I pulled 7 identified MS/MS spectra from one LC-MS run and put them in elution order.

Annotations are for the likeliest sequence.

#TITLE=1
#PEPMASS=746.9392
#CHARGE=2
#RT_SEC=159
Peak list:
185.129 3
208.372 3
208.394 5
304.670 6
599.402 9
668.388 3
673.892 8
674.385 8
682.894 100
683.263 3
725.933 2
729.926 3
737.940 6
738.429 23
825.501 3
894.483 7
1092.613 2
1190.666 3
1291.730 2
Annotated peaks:
p-NH3²⁺: 738.429
y5: 599.402
b13²⁺: 673.892
b9: 894.483
p-H2O²⁺: 737.940
b7: 668.388
b2: 185.129
y7: 825.501
b12: 1190.666
y12-NH3: 1291.730
Best hit: LAAQGARPEAPKRK
Certainty: 0.90
Mods: none
From protein: Prolyl hydroxylase EGLN2 (EGLN2, Q96KS0)
Position in protein: 107-120
Measured neutral mass: 1491.864 Da

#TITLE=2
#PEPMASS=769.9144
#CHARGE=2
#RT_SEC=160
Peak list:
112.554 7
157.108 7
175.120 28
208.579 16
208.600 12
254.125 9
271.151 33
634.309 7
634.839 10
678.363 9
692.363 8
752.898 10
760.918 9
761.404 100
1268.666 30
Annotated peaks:
p-NH3²⁺: 761.404
b2: 271.151
y11: 1268.666
y1: 175.120
y11²⁺: 634.839
p-H2O²⁺: 760.918
y6: 678.363
b2-NH3: 254.125
b5: 634.309
y1-H2O: 157.108
Best hit: RNPHEVKPAYATR
Certainty: 0.90
Mods: none
From protein: Prolyl hydroxylase EGLN2 (EGLN2, Q96KS0)
Position in protein: 355-367
Measured neutral mass: 1537.814 Da

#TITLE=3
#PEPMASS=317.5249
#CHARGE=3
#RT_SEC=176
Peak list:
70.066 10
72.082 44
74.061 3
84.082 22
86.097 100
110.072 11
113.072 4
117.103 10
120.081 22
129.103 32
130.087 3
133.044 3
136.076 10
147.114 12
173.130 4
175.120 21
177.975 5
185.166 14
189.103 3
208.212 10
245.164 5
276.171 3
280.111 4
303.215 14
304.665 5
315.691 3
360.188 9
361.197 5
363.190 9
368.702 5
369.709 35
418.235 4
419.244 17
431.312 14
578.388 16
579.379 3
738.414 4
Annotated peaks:
L/I immonium: 86.097
V immonium: 72.082
y5²⁺: 369.709
K-NH3 immonium: 84.082
F immonium: 120.081
y1: 175.120
y6²⁺: 419.244
y4: 578.388
y3: 431.312
y2: 303.215
a2: 185.166
y5-NH3²⁺: 361.197
y5: 738.414
int FK: 276.171
C(cam) immonium: 133.044
Best hit: LVC(+57.02)FKKR
Certainty: 0.99
Mods: carbamidomethylation on C3
From protein: Glutathione S-transferase class-mu 26 kDa isozyme (P08515)
Position in protein: 176-182
Measured neutral mass: 949.553 Da

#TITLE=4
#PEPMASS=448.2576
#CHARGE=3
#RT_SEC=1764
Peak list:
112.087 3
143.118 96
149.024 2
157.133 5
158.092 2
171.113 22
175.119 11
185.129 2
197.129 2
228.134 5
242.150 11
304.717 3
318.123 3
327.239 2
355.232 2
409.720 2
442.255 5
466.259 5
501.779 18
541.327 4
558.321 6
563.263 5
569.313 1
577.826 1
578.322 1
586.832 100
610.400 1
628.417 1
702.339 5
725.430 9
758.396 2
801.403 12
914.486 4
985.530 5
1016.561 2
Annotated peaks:
y10²⁺: 586.832
a2: 143.118
b2: 171.113
y8²⁺: 501.779
y6-NH3: 801.403
int GLA: 242.150
y1: 175.119
y9²⁺: 558.321
y8-NH3: 985.530
int LA-CO: 157.133
y4: 563.263
y5-NH3: 702.339
b3: 228.134
y7²⁺: 466.259
p-H2O³⁺: 442.255
y7-NH3: 914.486
R-NH3 immonium: 112.087
y2-NH3: 318.123
int LA: 185.129
y6²⁺: 409.720
y1-NH3: 158.092
int IGLA: 355.232
y10-NH3²⁺: 578.322
y10-H2O²⁺: 577.826
Best hit: GIGLAIVRDLC(+57.02)R
Certainty: 0.99
Mods: carbamidomethylation on C11
From protein: Carbonyl reductase [NADPH] 1 (CBR1, P16152)
Position in protein: 16-27
Measured neutral mass: 1341.751 Da

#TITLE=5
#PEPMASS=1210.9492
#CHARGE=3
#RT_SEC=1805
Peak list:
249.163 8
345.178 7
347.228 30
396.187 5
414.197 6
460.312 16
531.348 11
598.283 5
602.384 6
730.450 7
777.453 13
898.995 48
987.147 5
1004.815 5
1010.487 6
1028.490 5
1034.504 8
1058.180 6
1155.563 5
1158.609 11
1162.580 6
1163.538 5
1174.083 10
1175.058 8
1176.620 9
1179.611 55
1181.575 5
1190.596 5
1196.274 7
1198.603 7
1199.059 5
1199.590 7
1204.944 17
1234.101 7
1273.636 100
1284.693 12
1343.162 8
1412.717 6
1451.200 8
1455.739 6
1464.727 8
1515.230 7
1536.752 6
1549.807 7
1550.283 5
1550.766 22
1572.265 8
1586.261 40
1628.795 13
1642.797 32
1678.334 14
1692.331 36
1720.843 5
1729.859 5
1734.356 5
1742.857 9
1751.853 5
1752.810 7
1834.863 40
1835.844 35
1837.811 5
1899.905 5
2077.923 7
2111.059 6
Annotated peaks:
b13: 1273.636
y24²⁺: 1179.611
y18²⁺: 898.995
b19: 1834.863
b33²⁺: 1586.261
b35²⁺: 1692.331
b34²⁺: 1642.797
y3: 347.228
b32²⁺: 1550.766
p-H2O³⁺: 1204.944
y4: 460.312
y15²⁺: 777.453
y13: 1284.693
y5: 531.348
b12: 1158.609
b24²⁺: 1174.083
b36²⁺: 1742.857
b29²⁺: 1451.200
b27²⁺: 1343.162
b31²⁺: 1515.230
y31²⁺: 1549.807
b22: 2077.923
b4: 345.178
y8: 730.450
b5-H2O: 414.197
y6: 602.384
y35-H2O²⁺: 1720.843
b36-NH3²⁺: 1734.356
y35²⁺: 1729.859
Best hit: ATATSTTASPLRDGFGGQDGGELRPLQSEGAAALVTK
Certainty: 0.90
Mods: none
From protein: Prolyl hydroxylase EGLN2 (EGLN2, Q96KS0)
Position in protein: 66-102
Measured neutral mass: 3629.826 Da

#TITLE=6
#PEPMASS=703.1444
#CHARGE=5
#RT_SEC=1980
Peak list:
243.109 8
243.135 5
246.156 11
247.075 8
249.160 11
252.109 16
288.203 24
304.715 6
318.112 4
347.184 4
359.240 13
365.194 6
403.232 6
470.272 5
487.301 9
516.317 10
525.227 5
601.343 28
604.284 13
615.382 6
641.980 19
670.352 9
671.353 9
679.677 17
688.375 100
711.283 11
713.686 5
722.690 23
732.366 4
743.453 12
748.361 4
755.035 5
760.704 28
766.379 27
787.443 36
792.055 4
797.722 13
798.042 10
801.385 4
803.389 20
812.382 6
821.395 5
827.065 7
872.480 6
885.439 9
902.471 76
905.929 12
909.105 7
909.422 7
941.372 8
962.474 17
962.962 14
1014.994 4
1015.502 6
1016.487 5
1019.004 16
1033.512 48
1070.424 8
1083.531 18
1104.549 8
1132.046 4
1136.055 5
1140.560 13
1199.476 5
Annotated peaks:
y6: 688.375
y8: 902.471
y9: 1033.512
y7: 787.443
b19³⁺: 760.704
y5: 601.343
b18³⁺: 722.690
b20³⁺: 803.389
b16³⁺: 641.980
b18²⁺: 1083.531
b17³⁺: 679.677
b16²⁺: 962.474
b2: 252.109
b17²⁺: 1019.004
b19²⁺: 1140.560
y3: 359.240
b15³⁺: 604.284
b15²⁺: 905.929
b6: 711.283
y2: 246.156
y6-NH3: 671.353
y8-NH3: 885.439
y4: 487.301
b9: 1070.424
y10: 1104.549
int MD: 247.075
int NQ: 243.109
b8: 941.372
b21³⁺: 827.065
y9-H2O: 1015.502
b3: 365.194
b10: 1199.476
y9-NH3: 1016.487
b4: 525.227
y4-NH3: 470.272
int LE: 243.135
b19-NH3²⁺: 1132.046
int AMD: 318.112
b3-H2O: 347.184
Best hit: HNLC(+57.02)GETEEEKIRVDILENQAMDVSNQLAR
Certainty: 0.99
Mods: carbamidomethylation on C4
From protein: Glutathione S-transferase Mu 4 (GSTM4, Q03013)
Position in protein: 84-113
Measured neutral mass: 3510.686 Da

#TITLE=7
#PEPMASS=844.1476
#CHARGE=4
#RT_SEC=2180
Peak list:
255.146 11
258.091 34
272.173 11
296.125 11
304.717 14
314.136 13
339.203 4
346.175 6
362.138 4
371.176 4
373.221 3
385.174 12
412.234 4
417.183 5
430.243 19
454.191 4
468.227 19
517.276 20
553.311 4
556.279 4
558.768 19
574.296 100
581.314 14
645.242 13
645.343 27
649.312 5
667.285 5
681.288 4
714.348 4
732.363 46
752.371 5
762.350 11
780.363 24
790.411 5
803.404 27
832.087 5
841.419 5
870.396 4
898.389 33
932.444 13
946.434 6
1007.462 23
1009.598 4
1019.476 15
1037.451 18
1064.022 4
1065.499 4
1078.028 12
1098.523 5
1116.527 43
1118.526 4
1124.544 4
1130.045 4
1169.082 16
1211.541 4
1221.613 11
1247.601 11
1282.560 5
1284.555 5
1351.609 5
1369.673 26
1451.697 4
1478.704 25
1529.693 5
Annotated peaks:
y6: 574.296
y8: 732.363
y12: 1116.527
int PC(+57.02): 258.091
y7: 645.343
y9: 803.404
y15: 1369.673
b7: 780.363
y20²⁺: 1007.462
y5: 517.276
int LPC(+57.02)P: 468.227
y12²⁺: 558.768
y4: 430.243
b9: 1037.451
y23²⁺: 1169.082
y11: 1019.476
int PC(+57.02)PLL: 581.314
y10: 932.444
int PSE: 314.136
int PSEA: 385.174
y2-NH3: 255.146
b7-H2O: 762.350
b11: 1247.601
y2: 272.173
int PSE-H2O: 296.125
b4: 417.183
y12-H2O: 1098.523
b6: 667.285
a7: 752.371
y16: 1529.693
y8-H2O: 714.348
y6-H2O: 556.279
y4-H2O: 412.234
int LPC(+57.02): 371.176
y3: 373.221
Best hit: MGVESYLPC(+57.02)PLLPSYHC(+57.02)PGVPSEASAGSGTPR
Certainty: 0.99
Mods: carbamidomethylation on C9 and carbamidomethylation on C17
From protein: Prolyl hydroxylase EGLN2 (EGLN2, Q96KS0)
Position in protein: 34-65
Measured neutral mass: 3372.561 Da

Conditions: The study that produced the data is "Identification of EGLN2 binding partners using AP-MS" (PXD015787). The sample is from Homo sapiens. Conditions of this sample: material: cell lysate GST pull-down; extract: GST affinity purification, tryptic peptides. Enzyme used for proteolysis: trypsin. Peptides were fragmented with HCD and the spectra were recorded on Q Exactive.